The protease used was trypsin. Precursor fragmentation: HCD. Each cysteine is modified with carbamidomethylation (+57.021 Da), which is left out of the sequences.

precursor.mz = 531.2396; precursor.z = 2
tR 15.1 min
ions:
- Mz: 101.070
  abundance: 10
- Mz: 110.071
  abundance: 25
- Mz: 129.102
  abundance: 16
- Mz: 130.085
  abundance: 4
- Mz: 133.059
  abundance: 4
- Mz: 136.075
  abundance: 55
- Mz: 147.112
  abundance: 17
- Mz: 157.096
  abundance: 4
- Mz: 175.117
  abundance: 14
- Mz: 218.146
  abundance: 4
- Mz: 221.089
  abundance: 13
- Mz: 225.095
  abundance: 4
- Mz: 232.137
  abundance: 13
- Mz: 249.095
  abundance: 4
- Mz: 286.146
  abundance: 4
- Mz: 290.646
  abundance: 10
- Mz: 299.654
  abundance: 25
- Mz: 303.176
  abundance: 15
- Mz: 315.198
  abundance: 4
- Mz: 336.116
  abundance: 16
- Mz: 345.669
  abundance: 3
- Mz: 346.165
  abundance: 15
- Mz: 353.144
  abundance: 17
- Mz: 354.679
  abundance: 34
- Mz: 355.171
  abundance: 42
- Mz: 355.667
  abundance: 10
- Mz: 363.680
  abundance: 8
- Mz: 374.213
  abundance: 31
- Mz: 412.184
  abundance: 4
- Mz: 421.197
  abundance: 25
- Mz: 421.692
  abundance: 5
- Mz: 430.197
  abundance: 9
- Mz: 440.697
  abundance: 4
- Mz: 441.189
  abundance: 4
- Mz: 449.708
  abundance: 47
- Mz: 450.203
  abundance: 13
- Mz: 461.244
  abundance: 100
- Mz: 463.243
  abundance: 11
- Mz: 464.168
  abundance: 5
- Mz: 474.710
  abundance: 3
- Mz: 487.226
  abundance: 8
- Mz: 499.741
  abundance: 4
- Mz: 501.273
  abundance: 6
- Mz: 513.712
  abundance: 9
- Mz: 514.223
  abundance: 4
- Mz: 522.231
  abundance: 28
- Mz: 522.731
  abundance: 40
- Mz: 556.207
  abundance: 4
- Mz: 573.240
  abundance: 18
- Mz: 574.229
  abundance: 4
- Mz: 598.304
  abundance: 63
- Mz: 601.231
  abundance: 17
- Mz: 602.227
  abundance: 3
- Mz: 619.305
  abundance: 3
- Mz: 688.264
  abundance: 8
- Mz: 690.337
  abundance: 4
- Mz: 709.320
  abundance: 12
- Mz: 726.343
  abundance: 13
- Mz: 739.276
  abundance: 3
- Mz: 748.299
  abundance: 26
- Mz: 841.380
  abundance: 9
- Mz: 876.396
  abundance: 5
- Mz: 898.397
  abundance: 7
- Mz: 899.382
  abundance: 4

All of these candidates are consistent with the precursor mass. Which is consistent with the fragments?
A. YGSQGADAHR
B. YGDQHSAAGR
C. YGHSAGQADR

Result: B, YGDQHSAAGR.

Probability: 99%
Peak identities: y5 (461.244), y6 (598.304), Imm-Y (136.075), y9^2+ (449.708), y7-NH3^2+ (355.171), p-NH3^2+ (522.731), y7-H2O^2+ (354.679), y4 (374.213), p-H2O^2+ (522.231), Imm-H (110.071), y6^2+ (299.654), y8^2+ (421.197), a5 (573.240), b5 (601.231), b3 (336.116), y3 (303.176), y1 (175.117), y2 (232.137), b2 (221.089), y7-NH3 (709.320), Imm-Q (101.070), y6-H2O^2+ (290.646), y8 (841.380), y7^2+ (363.680), b6 (688.264), y9 (898.397), b4 (464.168), y3-NH3 (286.146), y9-H2O^2+ (440.697), y9-NH3^2+ (441.189), y8-H2O^2+ (412.184), internal-HS (225.095)